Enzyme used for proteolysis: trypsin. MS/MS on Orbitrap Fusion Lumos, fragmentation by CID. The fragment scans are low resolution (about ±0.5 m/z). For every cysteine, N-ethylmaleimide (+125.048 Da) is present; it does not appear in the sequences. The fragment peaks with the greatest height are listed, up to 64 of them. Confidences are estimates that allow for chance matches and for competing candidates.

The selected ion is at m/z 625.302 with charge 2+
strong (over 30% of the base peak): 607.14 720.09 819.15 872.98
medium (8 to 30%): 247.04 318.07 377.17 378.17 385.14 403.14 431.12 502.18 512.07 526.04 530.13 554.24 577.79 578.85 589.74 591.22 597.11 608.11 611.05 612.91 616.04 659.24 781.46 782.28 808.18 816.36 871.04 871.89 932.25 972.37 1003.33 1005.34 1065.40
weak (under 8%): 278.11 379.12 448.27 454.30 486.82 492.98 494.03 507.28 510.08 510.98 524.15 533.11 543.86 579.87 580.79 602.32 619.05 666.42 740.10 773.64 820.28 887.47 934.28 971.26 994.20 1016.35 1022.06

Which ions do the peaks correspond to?
591.22 → y5+
720.09 → y6+ +E
819.15 → y7+ +V
932.25 → y8+ +I
1003.33 → y9+ +A
247.04 → b2+ +MD
318.07 → b3+ +A
431.12 → b4+ +I
530.13 → b5+ +V
659.24 → b6+ +E
887.47 → b8+ +DL
1016.35 → b9+ +E
512.07 → b5-H2O+
403.14 → a4+
502.18 → y9++ or a5+
616.04 → precursor-H2O++
820.28 → y7+ M+1

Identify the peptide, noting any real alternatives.
MDAIVEDLESK
Chance of being right: 0.99

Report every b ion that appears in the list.
b2, b3, b4, b5, b6, b8 and b9.

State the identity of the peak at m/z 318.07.
The ion at m/z 318.07 is b3+, corresponding to the first 3 residues (MDA), charge 1+.

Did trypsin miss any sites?
The peptide contains none.

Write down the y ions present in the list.
y5, y6, y7, y8 and y9.